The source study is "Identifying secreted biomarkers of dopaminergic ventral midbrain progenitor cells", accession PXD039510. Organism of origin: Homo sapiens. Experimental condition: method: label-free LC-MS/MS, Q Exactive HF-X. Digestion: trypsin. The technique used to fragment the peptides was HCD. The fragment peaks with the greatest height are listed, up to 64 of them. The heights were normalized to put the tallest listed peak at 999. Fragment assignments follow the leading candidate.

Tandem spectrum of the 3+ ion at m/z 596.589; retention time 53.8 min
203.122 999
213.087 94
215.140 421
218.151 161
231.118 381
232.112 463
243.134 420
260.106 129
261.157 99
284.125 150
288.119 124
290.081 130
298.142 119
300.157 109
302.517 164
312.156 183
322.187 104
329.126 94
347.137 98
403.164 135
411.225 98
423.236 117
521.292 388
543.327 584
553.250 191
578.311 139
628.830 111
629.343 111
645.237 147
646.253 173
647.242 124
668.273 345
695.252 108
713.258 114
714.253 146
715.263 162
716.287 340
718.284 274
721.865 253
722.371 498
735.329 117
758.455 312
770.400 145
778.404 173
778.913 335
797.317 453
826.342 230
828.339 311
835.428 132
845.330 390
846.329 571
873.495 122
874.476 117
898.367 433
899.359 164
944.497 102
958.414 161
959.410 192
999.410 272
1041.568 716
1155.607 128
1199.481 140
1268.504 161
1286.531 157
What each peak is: 218.151 = y2+, 553.250 = y4+, 668.273 = y5+, 797.317 = y6+, 898.367 = y7+, 999.410 = y8+, 1199.481 = y10+, 1286.531 = y11+, 243.134 = b2+, 403.164 = b3+, 1268.504 = y11-H2O+, 215.140 = a2+, 288.119 = int SAE, 329.126 = int C[+57.0215]VS-H2O, 347.137 = int C[+57.0215]VS
Top candidate: IEC[+57.0215]VSAETTEDC[+119.0041]IAK - 0.90
Mods: carbamidomethylation on C3 and cysteinylation on C12
Chemical formula: C70H118N18O30S3
Share of listed intensity explained: 24%
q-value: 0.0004
Protein match: Serotransferrin (TF, P02787)
Protein positions: 385-399
Measured neutral mass: 1786.745 Da
Stretches of unproven order: I1-E2, A6-E7, C12-I13, A14-K15